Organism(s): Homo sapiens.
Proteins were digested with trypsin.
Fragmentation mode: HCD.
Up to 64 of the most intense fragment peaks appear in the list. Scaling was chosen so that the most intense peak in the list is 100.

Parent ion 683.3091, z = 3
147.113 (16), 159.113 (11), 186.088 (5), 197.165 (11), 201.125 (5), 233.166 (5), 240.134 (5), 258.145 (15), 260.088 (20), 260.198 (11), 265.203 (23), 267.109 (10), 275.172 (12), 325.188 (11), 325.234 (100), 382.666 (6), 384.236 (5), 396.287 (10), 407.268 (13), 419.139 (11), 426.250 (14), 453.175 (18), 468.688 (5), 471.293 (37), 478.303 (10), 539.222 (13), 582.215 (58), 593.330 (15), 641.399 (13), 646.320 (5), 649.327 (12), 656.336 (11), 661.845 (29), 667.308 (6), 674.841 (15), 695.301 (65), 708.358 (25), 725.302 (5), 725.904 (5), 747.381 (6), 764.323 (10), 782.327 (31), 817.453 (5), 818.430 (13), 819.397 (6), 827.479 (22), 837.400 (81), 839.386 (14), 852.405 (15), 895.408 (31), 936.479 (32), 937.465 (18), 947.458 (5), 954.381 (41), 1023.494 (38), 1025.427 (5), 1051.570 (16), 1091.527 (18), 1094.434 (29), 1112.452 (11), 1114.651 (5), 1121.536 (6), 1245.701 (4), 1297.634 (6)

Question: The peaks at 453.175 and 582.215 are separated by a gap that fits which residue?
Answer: Taking the difference yields 129.040, in agreement with glutamate (E), residue mass 129.043.

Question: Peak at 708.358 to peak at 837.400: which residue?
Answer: Gap: 129.042 | Match: glutamate (E) | Residue mass: 129.043

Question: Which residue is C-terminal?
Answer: K = lysine.

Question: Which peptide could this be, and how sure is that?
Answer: HEADELSGDASVEDDAFIK
Certainty: 99%
Runners-up: nothing close

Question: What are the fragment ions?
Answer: 837.400 (y7); 695.301 (b6); 582.215 (b5); 954.381 (b9); 1023.494 (y9); 936.479 (y8); 782.327 (b7); 1094.434 (b11-H2O); 708.358 (y6); 260.088 (internal SGD); 453.175 (b4); 147.113 (y1); 258.145 (internal LSG); 593.330 (y5); 407.268 (y3); 1112.452 (b11); 260.198 (y2); 478.303 (y4); 764.323 (b7-H2O); 267.109 (b2); 667.308 (a6); 382.666 (b7-H2O 2+); 819.397 (y7-H2O); 1025.427 (b10); 240.134 (internal LSG-H2O); 468.688 (b9-H2O 2+); 201.125 (internal LS)

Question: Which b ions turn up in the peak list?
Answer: b2, b4, b5, b6, b7, b9, b10 and b11.

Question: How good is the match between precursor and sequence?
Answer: Using the theoretical m/z of 683.3079, one obtains an error of +1.8 ppm.

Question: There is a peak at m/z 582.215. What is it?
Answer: m/z 582.215 is b5: the first 5 residues (HEADE), charge 1+.